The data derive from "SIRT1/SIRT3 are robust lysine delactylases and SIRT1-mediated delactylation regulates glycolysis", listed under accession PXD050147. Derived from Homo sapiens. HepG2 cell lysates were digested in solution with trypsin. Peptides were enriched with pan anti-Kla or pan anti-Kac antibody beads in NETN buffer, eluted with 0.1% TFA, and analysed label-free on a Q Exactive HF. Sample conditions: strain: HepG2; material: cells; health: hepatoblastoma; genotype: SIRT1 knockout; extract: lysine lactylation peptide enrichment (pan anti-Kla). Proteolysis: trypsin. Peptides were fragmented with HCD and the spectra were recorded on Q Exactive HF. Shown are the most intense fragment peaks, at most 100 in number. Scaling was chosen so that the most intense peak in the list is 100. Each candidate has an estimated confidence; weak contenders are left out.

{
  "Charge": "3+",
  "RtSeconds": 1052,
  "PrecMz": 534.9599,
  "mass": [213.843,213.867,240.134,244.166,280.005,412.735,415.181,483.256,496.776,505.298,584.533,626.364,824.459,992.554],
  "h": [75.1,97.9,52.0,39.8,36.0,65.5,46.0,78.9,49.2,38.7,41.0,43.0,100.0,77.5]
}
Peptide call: GAPAAATAPAPTAHK(lac)AK
Conf.: 35%
Other candidates: something else - 65%
Precursor neutral mass: 1601.858 Da
Ions assigned:
626.364 y5+
824.459 y7+
412.735 y7++
992.554 y9+
496.776 y9++
240.134 int APA
483.256 int PAAATA